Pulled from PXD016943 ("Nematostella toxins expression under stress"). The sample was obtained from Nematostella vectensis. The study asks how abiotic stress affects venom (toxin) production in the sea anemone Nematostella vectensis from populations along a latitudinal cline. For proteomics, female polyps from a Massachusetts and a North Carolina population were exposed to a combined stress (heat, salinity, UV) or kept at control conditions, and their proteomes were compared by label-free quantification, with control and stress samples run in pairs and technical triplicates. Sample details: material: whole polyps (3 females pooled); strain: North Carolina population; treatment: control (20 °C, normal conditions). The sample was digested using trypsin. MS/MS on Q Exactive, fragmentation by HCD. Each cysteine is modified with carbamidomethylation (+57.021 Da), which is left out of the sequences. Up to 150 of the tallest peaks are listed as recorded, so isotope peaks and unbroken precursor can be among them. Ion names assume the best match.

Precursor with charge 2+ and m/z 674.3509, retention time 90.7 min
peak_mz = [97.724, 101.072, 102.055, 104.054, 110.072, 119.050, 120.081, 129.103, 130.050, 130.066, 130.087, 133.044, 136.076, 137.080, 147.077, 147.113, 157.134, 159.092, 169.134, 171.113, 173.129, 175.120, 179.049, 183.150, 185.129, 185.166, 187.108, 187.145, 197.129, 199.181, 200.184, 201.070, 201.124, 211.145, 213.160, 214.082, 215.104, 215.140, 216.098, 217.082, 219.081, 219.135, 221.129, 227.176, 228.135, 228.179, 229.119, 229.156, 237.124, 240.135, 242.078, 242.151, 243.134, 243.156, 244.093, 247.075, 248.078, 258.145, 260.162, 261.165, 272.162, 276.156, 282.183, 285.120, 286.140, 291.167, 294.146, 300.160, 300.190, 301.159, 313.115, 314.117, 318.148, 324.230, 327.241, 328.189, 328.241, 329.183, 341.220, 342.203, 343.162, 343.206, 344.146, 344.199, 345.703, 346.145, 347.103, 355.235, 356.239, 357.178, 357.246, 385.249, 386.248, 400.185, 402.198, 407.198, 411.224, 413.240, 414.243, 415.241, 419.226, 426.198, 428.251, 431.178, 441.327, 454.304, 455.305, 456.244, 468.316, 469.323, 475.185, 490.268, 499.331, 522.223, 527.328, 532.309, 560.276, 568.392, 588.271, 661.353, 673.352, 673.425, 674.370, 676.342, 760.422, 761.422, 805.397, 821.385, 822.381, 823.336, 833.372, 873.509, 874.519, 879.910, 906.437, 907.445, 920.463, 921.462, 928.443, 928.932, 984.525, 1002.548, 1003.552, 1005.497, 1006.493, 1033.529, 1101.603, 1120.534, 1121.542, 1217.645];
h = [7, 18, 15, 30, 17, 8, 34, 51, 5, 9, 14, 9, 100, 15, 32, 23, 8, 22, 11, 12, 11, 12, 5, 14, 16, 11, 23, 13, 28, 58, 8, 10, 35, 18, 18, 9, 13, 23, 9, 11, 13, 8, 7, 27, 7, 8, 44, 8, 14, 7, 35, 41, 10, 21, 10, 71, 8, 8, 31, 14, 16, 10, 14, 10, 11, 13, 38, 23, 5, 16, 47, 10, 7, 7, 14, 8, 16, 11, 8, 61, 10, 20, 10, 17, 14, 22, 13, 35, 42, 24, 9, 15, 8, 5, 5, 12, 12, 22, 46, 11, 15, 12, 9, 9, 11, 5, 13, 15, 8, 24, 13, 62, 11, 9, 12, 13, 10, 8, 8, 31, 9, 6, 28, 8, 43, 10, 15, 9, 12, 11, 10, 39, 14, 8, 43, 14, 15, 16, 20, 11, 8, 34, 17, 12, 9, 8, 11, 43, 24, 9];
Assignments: y1+ (147.11); y3+ (291.17); y4+ (419.23); y5+ (532.31); y6+ (661.35); y7+ (760.42); y8+ (873.51); y9+ (1002.55); b2+ (247.08); b3+ (346.15); b4+ (475.19); b5+ (588.27); y1-H2O+ (129.10); y1-NH3+ (130.09); y4-NH3+ (402.20); y8-H2O++ (428.25); a2+ (219.08); a3+ (318.15); a5+ (560.28); Imm-Q (101.07); Imm-E (102.06); Imm-M (104.05); b2+ M+1 (248.08); y7+ M+1 (761.42); y8+ M+1 (874.52); y9+ M+1 (1003.55)
Call: MDVELVEIQGSK, probability 0.99
Mods: none
Calculated monoisotopic mass: 1346.6752 Da
Intensity explained: 20%
Bond coverage: 9 of 11
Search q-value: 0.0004
Species: Nematostella vectensis
Neutral mass: 1346.687 Da
Peptide ends: one end was not made by the enzyme
Residues the ladder does not order: M1-D2, G10-S11